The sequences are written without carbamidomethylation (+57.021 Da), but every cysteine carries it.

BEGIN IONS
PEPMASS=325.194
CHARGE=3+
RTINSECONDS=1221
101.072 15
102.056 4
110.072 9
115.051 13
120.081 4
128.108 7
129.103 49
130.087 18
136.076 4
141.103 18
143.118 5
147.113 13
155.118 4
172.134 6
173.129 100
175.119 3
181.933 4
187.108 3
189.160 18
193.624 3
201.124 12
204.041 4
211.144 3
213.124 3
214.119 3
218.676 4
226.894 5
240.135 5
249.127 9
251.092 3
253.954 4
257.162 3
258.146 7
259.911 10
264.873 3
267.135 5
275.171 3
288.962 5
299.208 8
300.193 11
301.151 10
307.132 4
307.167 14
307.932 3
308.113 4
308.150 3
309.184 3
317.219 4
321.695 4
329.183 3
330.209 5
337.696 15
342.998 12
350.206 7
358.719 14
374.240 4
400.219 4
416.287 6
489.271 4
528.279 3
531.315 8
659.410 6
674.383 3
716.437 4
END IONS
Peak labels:
ion	m/z
Q immonium	101.072
y(1)-H2O	129.103
y(1)-NH3	130.087
y(1)	147.113
a(2)	173.129
b(2)	201.124
b(3)-H2O	240.135
y(3)-H2O	257.162
b(3)	258.146
y(3)	275.171
y(6)^2	309.184
y(7)-NH3^2	350.206
y(7)^2	358.719
ITQG internal	400.219
y(7)	716.437
Best match: VTGVITQGAK (likely, 65%)

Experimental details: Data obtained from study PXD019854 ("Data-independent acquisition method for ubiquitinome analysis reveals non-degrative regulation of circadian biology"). Taxonomy: Homo sapiens. Sample details: strain: U2OS; material: cells; treatment: MG132 (proteasome inhibitor); dose: 10 µM; time: 4 h; medium: DMEM with 10% fetal bovine serum; extract: diGly (K-ε-GG) antibody enrichment; fraction: pool P1. The peptides result from digestion with trypsin. The measurements used Q Exactive as the mass spectrometer and HCD for fragmentation.